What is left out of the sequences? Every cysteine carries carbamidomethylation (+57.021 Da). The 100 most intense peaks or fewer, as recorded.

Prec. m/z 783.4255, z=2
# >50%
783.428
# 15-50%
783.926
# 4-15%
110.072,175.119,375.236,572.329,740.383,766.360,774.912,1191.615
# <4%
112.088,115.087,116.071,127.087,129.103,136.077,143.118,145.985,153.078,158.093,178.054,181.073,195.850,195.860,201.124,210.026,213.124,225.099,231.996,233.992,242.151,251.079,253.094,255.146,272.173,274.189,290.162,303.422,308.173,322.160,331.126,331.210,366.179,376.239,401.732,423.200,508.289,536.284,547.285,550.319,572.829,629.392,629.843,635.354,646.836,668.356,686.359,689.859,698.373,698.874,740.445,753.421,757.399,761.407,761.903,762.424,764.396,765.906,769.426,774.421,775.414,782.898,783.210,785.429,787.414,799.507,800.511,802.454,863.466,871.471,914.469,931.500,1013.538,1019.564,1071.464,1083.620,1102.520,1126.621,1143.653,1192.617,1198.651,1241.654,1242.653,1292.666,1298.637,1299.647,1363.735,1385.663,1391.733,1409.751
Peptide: GLHDLVEVRGDTVR
Confidence: high
Alternatives: -
Modified residues: none | Elemental formula: C66H112N22O22 | Theoretical neutral mass: 1564.8322 Da | Error: +2.7 ppm | Share of listed intensity explained: 79% | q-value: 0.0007 | Order not fixed by the main ion series: G1-L2, G10-D11
Peak assignments: 110.072 = Imm-H, 112.088 = Imm-R-NH3, 143.118 = a2, 158.093 = y1-NH3, 175.119 = y1, 201.124 = int. TV, 225.099 = int. HD-CO, 253.094 = int. HD, 274.189 = y2, 290.162 = b3-H2O, 308.173 = b3, 366.179 = int. LHD, 375.236 = y3, 376.239 = y3 isotope, 401.732 = y7++, 423.200 = b4, 508.289 = a5, 536.284 = b5, 547.285 = y5, 572.329 = y10++, 572.829 = y10++ isotope, 629.843 = y11++, 635.354 = b6, 646.836 = b12++, 686.359 = y6-NH3, 689.859 = y12-NH3++, 698.373 = y12++, 698.874 = y12++ isotope, 764.396 = b7, 774.421 = parent-H2O++, 774.912 = parent-NH3++, 775.414 = parent-NH3++ isotope, 783.428 = parent++, 783.926 = parent++ isotope, 785.429 = y7-NH3, 802.454 = y7, 863.466 = b8, 914.469 = y8-NH3, 931.500 = y8, 1013.538 = y9-NH3, 1019.564 = b9, 1126.621 = y10-NH3, 1143.653 = y10, 1191.615 = b11, 1192.617 = b11 isotope, 1241.654 = y11-NH3, 1242.653 = y11-NH3 isotope, 1292.666 = b12, 1363.735 = a13, 1391.733 = b13

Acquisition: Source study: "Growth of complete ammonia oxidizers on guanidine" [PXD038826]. The sample under study is from Candidatus Nitrospira inopinata. The proteins were cleaved with trypsin. Instrument used: Q Exactive HF. Fragmentation used: HCD.